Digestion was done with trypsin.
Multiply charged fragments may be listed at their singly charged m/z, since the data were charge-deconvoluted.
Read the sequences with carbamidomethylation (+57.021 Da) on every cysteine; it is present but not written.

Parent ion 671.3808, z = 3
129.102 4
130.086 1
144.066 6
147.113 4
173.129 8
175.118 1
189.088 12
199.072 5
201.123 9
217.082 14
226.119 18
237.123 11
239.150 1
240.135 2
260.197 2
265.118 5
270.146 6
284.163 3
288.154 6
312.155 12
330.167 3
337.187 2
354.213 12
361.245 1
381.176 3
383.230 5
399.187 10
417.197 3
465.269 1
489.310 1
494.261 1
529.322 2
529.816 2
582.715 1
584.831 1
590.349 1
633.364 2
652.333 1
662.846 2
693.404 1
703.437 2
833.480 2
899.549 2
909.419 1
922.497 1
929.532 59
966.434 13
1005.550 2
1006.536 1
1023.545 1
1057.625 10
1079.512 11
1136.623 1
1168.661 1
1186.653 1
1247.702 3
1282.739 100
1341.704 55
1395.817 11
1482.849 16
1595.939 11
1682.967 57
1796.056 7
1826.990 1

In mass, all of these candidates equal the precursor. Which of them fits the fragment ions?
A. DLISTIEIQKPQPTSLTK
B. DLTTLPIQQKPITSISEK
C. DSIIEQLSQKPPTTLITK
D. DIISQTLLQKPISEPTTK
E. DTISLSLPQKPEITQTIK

DTISLSLPQKPEITQTIK, candidate E. Count the b and y ions that match: 3 for A, 3 for B, 2 for C, 2 for D and 18 for E.

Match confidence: near certain, 99%
Ions assigned: {"y1-H2O": 129.102, "y1-NH3": 130.086, "y1": 147.113, "internal-IS-CO": 173.129, "a2": 189.088, "b2-H2O": 199.072, "internal-IS": 201.123, "b2": 217.082, "internal-PQ": 226.119, "y2": 260.197, "internal-SLS-H2O": 270.146, "internal-SLS": 288.154, "b3-H2O": 312.155, "b3": 330.167, "internal-PQK": 354.213, "y3": 361.245, "b4-H2O": 399.187, "b4": 417.197, "y8^2": 465.269, "y9^2": 529.322, "y10-NH3^2": 584.831, "y5": 590.349, "y11-NH3^2": 633.364, "y6": 703.437, "y15-NH3^2": 833.480, "y8": 929.532, "y9": 1057.625, "y10-NH3": 1168.661, "y11": 1282.739, "y12": 1395.817, "y13": 1482.849, "y14": 1595.939, "y15": 1682.967, "y16": 1796.056}